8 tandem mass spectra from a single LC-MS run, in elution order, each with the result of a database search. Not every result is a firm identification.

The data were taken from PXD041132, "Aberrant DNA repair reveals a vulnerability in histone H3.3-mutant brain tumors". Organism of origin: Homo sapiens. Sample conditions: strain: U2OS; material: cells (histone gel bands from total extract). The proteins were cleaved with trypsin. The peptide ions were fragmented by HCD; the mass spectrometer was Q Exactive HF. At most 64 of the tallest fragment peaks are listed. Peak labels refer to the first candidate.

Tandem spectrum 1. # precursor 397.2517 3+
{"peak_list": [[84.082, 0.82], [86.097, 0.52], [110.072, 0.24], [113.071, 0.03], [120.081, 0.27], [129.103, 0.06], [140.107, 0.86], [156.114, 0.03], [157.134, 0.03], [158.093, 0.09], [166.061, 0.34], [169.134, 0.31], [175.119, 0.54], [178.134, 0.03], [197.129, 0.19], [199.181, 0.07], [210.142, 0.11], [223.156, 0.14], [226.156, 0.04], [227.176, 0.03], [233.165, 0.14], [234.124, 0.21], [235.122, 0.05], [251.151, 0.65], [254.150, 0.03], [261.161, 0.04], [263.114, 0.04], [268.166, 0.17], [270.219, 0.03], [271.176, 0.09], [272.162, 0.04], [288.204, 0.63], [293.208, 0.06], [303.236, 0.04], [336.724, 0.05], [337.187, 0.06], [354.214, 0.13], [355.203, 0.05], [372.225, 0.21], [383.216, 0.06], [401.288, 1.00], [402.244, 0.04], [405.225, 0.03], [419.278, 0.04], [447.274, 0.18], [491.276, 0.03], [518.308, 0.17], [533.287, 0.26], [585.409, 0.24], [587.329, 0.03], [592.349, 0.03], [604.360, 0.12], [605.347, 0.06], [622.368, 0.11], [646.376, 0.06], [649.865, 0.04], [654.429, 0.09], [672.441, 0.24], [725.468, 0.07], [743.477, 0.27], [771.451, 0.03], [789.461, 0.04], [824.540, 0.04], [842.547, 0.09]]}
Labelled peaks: {"86.097": "immonium L/I", "110.072": "immonium H", "158.093": "y1-NH3", "169.134": "internal-PV-CO", "175.119": "y1", "197.129": "internal-PV", "199.181": "internal-LL-CO", "223.156": "a2", "227.176": "internal-LL", "251.151": "b2", "254.150": "internal-SK[Propionyl]-H2O", "268.166": "internal-PVA", "271.176": "y2-NH3", "272.162": "internal-SK[Propionyl]", "288.204": "y2", "293.208": "y4^2", "336.724": "y5^2", "401.288": "y3", "405.225": "internal-HPVA", "419.278": "a4", "447.274": "b4", "518.308": "b5", "585.409": "y4", "587.329": "b6-H2O", "605.347": "b6", "654.429": "y5-H2O", "672.441": "y5", "725.468": "y6-H2O", "743.477": "y6", "771.451": "b7-H2O", "789.461": "b7", "824.540": "y7-H2O", "842.547": "y7"}
First choice: IHPVASK[Propionyl]LLR [0.90]

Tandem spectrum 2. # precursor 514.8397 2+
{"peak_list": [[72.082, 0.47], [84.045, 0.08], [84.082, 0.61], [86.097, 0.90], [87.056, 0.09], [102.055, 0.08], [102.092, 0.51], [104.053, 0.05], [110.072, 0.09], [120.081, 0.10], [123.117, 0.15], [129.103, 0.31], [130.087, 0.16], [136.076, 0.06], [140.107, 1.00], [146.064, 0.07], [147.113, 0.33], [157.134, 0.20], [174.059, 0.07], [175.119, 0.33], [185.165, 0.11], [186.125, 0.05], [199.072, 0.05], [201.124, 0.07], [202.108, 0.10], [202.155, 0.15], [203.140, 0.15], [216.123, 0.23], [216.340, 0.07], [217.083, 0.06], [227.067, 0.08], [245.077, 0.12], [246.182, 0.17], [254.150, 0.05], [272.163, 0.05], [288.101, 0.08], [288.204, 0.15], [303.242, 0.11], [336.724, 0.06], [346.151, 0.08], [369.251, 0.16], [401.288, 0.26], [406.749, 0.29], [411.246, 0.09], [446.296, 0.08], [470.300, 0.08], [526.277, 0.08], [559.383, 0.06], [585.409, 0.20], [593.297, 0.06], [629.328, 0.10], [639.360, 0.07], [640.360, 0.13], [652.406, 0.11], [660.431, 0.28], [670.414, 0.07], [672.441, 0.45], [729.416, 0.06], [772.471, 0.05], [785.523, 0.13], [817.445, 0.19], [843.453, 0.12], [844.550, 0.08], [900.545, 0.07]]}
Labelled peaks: {"72.082": "immonium V", "84.082": "immonium K-NH3", "86.097": "immonium L/I", "129.103": "y1-H2O", "130.087": "y1-NH3", "147.113": "y1", "157.134": "a1", "246.182": "y2", "369.251": "b2", "446.296": "y4", "470.300": "b3", "559.383": "y5", "652.406": "b5-H2O", "660.431": "y6", "670.414": "b5", "844.550": "y7"}
First choice: K[Propionyl]K[Propionyl]TLSLVK [0.90]

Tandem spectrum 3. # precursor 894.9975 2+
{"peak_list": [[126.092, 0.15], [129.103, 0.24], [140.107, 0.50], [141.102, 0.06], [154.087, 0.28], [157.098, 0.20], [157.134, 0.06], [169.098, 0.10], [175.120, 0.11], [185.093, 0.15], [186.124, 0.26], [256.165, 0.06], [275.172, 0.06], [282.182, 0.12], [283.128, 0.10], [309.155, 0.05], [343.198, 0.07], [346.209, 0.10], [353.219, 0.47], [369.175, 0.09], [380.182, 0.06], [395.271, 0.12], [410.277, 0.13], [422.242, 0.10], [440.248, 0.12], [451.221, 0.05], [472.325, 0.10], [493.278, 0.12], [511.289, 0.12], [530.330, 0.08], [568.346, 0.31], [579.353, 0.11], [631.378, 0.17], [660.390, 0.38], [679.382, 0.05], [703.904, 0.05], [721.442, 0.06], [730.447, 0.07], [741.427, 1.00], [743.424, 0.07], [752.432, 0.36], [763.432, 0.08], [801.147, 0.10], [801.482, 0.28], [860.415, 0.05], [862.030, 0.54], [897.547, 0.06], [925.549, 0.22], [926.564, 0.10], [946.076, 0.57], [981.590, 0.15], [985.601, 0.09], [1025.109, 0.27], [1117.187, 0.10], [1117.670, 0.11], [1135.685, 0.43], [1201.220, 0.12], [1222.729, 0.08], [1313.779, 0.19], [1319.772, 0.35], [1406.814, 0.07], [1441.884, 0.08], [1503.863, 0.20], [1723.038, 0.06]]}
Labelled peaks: {"129.103": "a2", "157.098": "b2", "175.120": "y1", "369.175": "internal-PSPS", "472.325": "y3", "568.346": "y9^2", "579.353": "internal-PSPIK[Propionyl]", "660.390": "y11^2", "703.904": "y12^2", "741.427": "y6", "743.424": "y13-H2O^2", "752.432": "y13^2", "925.549": "y7", "1117.670": "y9-H2O", "1135.685": "y9", "1222.729": "y10", "1319.772": "y11", "1406.814": "y12", "1503.863": "y13"}
First choice: GVEPSPSPIK[Propionyl]PGDIK[Propionyl]R [0.90]

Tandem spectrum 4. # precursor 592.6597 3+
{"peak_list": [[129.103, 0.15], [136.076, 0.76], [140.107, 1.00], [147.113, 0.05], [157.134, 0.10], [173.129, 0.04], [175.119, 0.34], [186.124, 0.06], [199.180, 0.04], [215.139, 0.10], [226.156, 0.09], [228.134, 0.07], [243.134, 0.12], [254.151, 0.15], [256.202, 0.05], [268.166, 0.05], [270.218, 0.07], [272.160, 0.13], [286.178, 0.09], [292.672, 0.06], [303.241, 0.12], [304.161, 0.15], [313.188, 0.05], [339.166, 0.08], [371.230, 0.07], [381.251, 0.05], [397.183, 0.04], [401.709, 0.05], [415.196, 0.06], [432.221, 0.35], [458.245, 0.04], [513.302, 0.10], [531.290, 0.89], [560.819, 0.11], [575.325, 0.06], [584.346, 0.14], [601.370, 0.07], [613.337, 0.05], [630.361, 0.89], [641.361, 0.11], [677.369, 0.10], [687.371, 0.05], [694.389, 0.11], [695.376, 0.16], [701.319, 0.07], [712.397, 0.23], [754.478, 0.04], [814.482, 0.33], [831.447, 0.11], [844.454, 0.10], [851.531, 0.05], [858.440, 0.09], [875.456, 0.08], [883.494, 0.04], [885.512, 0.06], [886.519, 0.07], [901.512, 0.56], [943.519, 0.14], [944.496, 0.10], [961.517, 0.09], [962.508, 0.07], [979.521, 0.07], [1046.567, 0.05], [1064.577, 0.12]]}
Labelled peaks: {"136.076": "immonium Y", "157.134": "a1", "175.119": "y1", "215.139": "internal-TL", "228.134": "internal-LN", "254.151": "internal-SK[Propionyl]-H2O", "268.166": "b2-H2O", "272.160": "internal-SK[Propionyl]", "286.178": "b2", "292.672": "b5^2", "304.161": "y2", "371.230": "internal-SK[Propionyl]V", "381.251": "b3-H2O", "415.196": "y3-NH3", "432.221": "y3", "513.302": "b4", "531.290": "y4", "584.346": "b5", "613.337": "y5-NH3", "630.361": "y5", "641.361": "b6", "694.389": "b7-H2O", "695.376": "b7-NH3", "712.397": "b7", "814.482": "y6", "858.440": "b8-NH3", "875.456": "b8", "883.494": "y7-H2O", "901.512": "y7", "944.496": "b9-H2O", "962.508": "b9", "1046.567": "y8-H2O", "1064.577": "y8"}
First choice: [Propionyl]-KTLNAGAYSK[Propionyl]VVQER [0.50] / K[Propionyl]TLNAGAYSK[Propionyl]VVQER [0.15]
The site of the modification is ambiguous.

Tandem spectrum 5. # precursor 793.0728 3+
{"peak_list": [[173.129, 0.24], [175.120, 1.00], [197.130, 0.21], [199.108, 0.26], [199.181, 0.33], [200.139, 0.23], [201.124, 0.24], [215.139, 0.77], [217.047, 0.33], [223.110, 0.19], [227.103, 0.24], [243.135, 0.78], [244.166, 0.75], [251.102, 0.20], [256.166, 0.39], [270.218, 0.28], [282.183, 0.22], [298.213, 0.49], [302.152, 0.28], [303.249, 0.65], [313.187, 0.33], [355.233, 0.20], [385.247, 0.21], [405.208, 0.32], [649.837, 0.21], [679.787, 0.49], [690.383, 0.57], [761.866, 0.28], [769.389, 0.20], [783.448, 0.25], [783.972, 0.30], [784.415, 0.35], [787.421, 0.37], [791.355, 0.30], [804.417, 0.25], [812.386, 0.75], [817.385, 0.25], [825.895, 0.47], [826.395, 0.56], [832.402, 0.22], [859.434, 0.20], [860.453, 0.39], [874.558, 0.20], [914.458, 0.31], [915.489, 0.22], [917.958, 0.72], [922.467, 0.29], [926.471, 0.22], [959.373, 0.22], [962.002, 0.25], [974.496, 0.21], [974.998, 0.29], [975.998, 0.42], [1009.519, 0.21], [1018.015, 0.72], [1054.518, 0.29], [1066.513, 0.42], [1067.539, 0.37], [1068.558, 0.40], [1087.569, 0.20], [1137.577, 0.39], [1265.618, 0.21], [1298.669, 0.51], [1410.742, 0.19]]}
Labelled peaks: {"175.120": "y1", "215.139": "a2", "243.135": "b2", "385.247": "internal-SLK[Propionyl]", "405.208": "y3", "761.866": "y13^2", "791.355": "y7", "817.385": "y14-NH3^2", "825.895": "y14^2", "826.395": "y14^2+i", "917.958": "y15^2", "974.496": "y16^2", "974.998": "y16^2+i", "1018.015": "y17^2", "1066.513": "y9", "1067.539": "y18^2", "1265.618": "y11"}
First choice: ELVSLK[Propionyl]QEQQAFKEAADTER with an M+1 precursor [0.90]

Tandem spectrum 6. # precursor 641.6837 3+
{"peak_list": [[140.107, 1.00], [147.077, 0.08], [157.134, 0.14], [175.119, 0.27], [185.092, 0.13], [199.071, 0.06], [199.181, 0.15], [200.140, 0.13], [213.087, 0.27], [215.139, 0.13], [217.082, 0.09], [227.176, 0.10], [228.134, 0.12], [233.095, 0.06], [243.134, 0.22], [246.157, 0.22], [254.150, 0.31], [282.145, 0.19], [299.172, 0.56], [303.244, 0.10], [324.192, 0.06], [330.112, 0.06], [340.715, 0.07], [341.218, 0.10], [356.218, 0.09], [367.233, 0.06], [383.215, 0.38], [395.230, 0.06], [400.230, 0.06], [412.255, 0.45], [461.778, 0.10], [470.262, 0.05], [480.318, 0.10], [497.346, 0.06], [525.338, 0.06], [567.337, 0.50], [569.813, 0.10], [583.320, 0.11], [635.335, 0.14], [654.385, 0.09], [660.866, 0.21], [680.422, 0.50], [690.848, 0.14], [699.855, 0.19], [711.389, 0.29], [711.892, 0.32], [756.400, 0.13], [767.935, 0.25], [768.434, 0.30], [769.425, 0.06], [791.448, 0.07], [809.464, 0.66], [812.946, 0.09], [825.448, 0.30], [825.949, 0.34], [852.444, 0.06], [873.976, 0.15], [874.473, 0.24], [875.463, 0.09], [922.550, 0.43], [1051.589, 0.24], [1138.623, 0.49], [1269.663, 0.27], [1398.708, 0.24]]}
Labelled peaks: {"157.134": "a1", "175.119": "y1", "199.071": "internal-SE-H2O", "199.181": "internal-LI-CO", "200.140": "internal-NL-CO", "215.139": "internal-IE-CO", "217.082": "internal-SE", "227.176": "internal-LI", "228.134": "internal-NL", "243.134": "internal-IE", "246.157": "y2", "282.145": "b2-NH3", "299.172": "b2", "340.715": "y5^2", "341.218": "internal-NLI", "356.218": "internal-LIE", "383.215": "y3", "395.230": "b3-NH3", "412.255": "b3", "461.778": "y7^2", "470.262": "internal-NLIE", "497.346": "a4", "525.338": "b4", "567.337": "y4", "569.813": "y9^2", "635.335": "y10^2", "654.385": "b5", "680.422": "y5", "690.848": "y11-H2O^2", "699.855": "y11^2", "756.400": "y12^2", "791.448": "y6-H2O", "809.464": "y6", "812.946": "y13^2", "922.550": "y7", "1051.589": "y8", "1138.623": "y9", "1269.663": "y10", "1398.708": "y11"}
First choice: K[Propionyl]NLIEMSELEIK[Propionyl]HAR [0.85]

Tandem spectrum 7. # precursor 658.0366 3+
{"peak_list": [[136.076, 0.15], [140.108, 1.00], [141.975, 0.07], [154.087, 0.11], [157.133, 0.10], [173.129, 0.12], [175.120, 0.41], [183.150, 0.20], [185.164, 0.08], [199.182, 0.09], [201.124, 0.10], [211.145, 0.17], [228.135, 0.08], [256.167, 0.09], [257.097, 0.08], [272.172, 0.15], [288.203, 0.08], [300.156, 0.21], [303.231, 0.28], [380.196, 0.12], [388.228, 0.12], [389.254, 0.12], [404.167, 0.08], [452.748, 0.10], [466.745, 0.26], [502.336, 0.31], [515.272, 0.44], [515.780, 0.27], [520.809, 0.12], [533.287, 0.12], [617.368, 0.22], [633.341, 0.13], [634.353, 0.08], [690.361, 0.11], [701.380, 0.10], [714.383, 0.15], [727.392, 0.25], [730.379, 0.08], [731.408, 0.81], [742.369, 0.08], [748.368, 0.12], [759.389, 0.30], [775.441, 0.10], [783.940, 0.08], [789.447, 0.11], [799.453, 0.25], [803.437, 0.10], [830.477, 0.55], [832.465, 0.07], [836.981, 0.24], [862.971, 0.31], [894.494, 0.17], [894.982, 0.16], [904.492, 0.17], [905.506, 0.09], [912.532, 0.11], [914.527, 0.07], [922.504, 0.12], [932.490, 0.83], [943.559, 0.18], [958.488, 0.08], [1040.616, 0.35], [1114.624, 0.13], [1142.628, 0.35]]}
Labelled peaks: {"157.133": "a1", "175.120": "y1", "183.150": "internal-PL-CO", "211.145": "internal-PL", "288.203": "y2", "300.156": "b2", "389.254": "y3", "466.745": "b7^2", "502.336": "y4", "515.272": "b8^2", "520.809": "y9^2", "617.368": "y5", "690.361": "b5", "714.383": "y6-NH3", "731.408": "y6", "803.437": "b6", "830.477": "y7", "836.981": "y14^2", "894.494": "y15^2", "904.492": "a7", "932.490": "b7", "943.559": "y8", "1040.616": "y9", "1114.624": "a9", "1142.628": "b9"}
First choice: K[Propionyl]DFSRLEPLVNDLTLR [0.75] / [Propionyl]-KDFSRLEPLVNDLTLR [0.15]
The site of the modification is ambiguous.

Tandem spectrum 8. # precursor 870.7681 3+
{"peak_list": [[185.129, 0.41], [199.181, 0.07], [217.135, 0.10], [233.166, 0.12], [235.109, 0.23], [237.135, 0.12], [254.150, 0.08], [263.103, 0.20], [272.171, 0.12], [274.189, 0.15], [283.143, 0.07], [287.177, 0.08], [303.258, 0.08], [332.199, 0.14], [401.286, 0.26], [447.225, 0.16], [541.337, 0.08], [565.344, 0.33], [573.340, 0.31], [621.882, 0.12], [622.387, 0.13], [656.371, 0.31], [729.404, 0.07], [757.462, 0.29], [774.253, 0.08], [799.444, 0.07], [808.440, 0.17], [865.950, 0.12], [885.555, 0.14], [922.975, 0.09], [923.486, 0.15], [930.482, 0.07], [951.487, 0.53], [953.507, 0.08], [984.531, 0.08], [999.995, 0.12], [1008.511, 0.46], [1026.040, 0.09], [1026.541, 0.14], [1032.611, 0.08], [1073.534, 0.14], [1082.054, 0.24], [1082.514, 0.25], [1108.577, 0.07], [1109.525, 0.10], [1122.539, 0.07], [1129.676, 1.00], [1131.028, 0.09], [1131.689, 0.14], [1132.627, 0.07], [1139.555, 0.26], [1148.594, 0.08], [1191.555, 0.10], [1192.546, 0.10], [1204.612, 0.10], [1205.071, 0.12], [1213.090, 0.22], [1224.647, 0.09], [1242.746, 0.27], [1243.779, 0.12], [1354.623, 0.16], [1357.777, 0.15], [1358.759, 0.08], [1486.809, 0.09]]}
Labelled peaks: {"185.129": "b2", "235.109": "internal-FD-CO", "263.103": "internal-FD", "287.177": "y5^2", "332.199": "b3", "401.286": "y3", "447.225": "b4", "565.344": "y9^2", "573.340": "y5", "621.882": "y10^2", "622.387": "y10^2+i", "757.462": "y6", "799.444": "y13-H2O^2", "808.440": "y13^2", "865.950": "y14^2", "885.555": "y7", "922.975": "y15^2", "951.487": "y16^2", "999.995": "y17-NH3^2", "1008.511": "y17^2", "1032.611": "y8", "1073.534": "y18-NH3^2", "1082.054": "y18^2", "1129.676": "y9", "1131.028": "y19-NH3^2", "1139.555": "y19^2", "1213.090": "y20^2", "1242.746": "y10", "1357.777": "y11", "1486.809": "y12"}
First choice: ALFDFNGNDEEDLPFKK[Propionyl]GDILR with an M+1 precursor [0.90]